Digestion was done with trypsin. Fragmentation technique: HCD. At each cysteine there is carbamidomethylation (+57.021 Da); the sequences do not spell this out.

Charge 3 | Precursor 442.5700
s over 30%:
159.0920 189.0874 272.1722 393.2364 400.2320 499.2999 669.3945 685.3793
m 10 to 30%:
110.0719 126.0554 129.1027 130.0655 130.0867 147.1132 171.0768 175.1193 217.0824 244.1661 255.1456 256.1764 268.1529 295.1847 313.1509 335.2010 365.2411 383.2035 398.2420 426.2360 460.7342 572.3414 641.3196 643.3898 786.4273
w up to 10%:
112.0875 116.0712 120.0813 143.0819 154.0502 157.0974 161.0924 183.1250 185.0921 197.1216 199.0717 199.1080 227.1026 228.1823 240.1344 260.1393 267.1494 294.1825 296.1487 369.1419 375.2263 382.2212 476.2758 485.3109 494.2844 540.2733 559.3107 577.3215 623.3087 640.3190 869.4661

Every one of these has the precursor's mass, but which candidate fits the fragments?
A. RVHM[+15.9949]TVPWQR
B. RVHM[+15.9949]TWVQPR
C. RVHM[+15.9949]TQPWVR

B

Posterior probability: 99%
Marked peaks:
ion	m/z
Imm-H	110.0719
Imm-R-NH3	112.0875
Imm-W	159.0920
y1	175.1193
b3(2+)	197.1216
a2	228.1823
y2-NH3	255.1456
b2	256.1764
y2	272.1722
a3	365.2411
b3-H2O	375.2263
y3-H2O	382.2212
y3-NH3	383.2035
b3	393.2364
y3	400.2320
b4-CH4SO	476.2758
y4	499.2999
b4	540.2733
b5-CH4SO	577.3215
b5-H2O	623.3087
b5	641.3196
y5	685.3793
y6	786.4273
y7-CH4SO	869.4661